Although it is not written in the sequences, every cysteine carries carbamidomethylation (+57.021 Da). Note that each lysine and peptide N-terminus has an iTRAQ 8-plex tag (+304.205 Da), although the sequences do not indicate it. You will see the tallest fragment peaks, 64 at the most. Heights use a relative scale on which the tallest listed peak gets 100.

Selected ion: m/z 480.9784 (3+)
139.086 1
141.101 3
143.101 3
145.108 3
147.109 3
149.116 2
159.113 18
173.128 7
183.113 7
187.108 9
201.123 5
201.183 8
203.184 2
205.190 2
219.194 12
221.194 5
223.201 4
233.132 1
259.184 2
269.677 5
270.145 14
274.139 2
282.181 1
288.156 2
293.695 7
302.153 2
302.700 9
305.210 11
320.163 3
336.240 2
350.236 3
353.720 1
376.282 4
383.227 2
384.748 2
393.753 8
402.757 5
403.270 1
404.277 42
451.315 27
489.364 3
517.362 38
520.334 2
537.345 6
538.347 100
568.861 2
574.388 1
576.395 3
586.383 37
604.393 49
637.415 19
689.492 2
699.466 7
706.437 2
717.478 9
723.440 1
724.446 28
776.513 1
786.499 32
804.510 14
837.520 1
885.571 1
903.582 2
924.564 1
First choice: VLSISVSK (very high, 99%)
Elemental formula: C51[13C]14H117N15[15N]2O18; Precursor error: -2.7 ppm; Matched intensity: 81%; Source protein: Eukaryotic translation initiation factor 5A (PHATRDRAFT_17954, B7FR46); Protein's organism: Phaeodactylum tricornutum; Residues the ladder does not order: none
Marked peaks:
139.086 1 unassigned
141.101 3 unassigned
143.101 3 unassigned
145.108 3 unassigned
147.109 3 unassigned
149.116 2 unassigned
159.113 18 int SV-CO
173.128 7 int LS-CO
183.113 7 int LS-H2O
187.108 9 int SV
201.123 5 int LS
201.183 8 unassigned
203.184 2 unassigned
205.190 2 unassigned
219.194 12 unassigned
221.194 5 unassigned
223.201 4 unassigned
233.132 1 unassigned
259.184 2 unassigned
269.677 5 y2 2+
270.145 14 int SIS-H2O
274.139 2 int SVS
282.181 1 unassigned
288.156 2 int SIS
293.695 7 unassigned
302.153 2 unassigned
302.700 9 unassigned
305.210 11 tag ion
320.163 3 unassigned
336.240 2 unassigned
350.236 3 unassigned
353.720 1 y4-H2O 2+
376.282 4 a1
383.227 2 unassigned
384.748 2 unassigned
393.753 8 unassigned
402.757 5 unassigned
403.270 1 unassigned
404.277 42 b1
451.315 27 y1
489.364 3 a2
517.362 38 b2
520.334 2 y2-H2O
537.345 6 unassigned
538.347 100 y2
568.861 2 unassigned
574.388 1 unassigned
576.395 3 a3
586.383 37 b3-H2O
604.393 49 b3
637.415 19 y3
689.492 2 unassigned
699.466 7 b4-H2O
706.437 2 y4-H2O
717.478 9 b4
723.440 1 unassigned
724.446 28 y4
776.513 1 a5
786.499 32 b5-H2O
804.510 14 b5
837.520 1 unassigned
885.571 1 b6-H2O
903.582 2 b6
924.564 1 y6

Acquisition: The sample was sourced from Phaeodactylum tricornutum. Sample details: material: cells. Proteins were digested with trypsin. The experiment used LTQ Orbitrap Velos as its mass spectrometer.